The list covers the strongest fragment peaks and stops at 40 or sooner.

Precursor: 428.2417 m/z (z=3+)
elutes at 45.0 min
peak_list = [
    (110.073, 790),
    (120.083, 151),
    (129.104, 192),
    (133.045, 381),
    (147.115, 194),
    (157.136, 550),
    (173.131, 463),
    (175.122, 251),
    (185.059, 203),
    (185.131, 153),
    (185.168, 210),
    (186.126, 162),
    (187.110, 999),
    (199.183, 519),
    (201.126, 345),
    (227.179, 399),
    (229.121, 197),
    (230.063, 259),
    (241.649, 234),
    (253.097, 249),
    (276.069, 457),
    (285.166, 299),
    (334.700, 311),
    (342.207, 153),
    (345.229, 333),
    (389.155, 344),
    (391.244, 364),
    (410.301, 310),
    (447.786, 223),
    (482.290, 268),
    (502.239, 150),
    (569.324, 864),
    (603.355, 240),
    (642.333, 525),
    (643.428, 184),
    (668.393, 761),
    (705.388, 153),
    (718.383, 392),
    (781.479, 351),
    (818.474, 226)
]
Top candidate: C(+57.02)DLLIVSHGIR [firm]
Precursor mass error: +13.2 ppm; Bond coverage: 8 of 10; Protein: Uncharacterized protein (CNY62_02905, A0A291BW23); Protein positions: 849-859; Species: Brochothrix thermosphacta; Residues the ladder does not order: C1-D2, G9-I10
Ion assignments:
110.07,imm(H)
133.05,a1
175.12,y1
187.11,int VS
199.18,int LL-CO
201.13,int DL-CO
227.18,int LL
229.12,int DL
241.65,y4 2+
276.07,b2
285.17,y5 2+
334.70,y6 2+
342.21,int DLL
345.23,y3
389.16,b3
391.24,y7 2+
447.79,y8 2+
482.29,y4
502.24,b4
569.32,y5
668.39,y6
781.48,y7

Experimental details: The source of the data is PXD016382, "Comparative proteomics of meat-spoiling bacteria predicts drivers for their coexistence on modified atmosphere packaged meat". Conditions of this sample: material: bacterial cells; medium: meat simulation medium; time: exponential growth phase. Peptides were generated by digestion with trypsin. These are HCD spectra acquired on Q Exactive HF-X.